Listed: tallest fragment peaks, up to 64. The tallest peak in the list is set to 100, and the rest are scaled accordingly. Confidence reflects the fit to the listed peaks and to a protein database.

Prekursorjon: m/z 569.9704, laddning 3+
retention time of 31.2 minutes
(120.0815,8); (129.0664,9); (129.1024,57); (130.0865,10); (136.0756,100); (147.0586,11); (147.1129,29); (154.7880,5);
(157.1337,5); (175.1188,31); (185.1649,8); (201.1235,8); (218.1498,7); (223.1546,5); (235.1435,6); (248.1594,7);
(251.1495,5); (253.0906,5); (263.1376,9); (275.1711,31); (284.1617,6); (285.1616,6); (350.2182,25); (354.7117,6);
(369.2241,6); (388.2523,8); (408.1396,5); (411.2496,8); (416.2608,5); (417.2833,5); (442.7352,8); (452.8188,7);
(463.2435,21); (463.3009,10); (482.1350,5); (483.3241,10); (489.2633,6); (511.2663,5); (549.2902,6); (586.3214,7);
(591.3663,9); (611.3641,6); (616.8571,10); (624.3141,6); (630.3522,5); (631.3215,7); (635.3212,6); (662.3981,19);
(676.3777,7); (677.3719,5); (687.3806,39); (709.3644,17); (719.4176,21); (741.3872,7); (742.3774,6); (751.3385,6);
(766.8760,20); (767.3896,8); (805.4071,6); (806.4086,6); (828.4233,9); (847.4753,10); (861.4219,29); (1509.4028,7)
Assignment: IVHIQAGQC[Propionamide]GNQIGAK 50% or IVHLQAGQC[Propionamide]GNQIGAK 50%
Mass alone cannot separate the I and L versions.
Peak annotations (first sequence): y1-H2O 129.10, y1-NH3 130.09, y1 147.11, a2 185.16, y2-NH3 201.12, y2 218.15, y3 275.17, b3 350.22, y4 388.25, b4 463.30, b9^2+ 511.27, b5 591.37, y6 630.35, b6 662.40, y7 687.38, b7 719.42, b8 847.48, y8 861.42

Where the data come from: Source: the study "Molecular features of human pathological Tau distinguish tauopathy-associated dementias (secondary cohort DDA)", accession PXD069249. Organism: Homo sapiens. Experimental condition: material: brain tissue, Brodmann area 39; extract: sarkosyl-insoluble fraction; clinical group: progressive supranuclear palsy. Cleaved with trypsin. These are HCD spectra acquired on Q Exactive HF.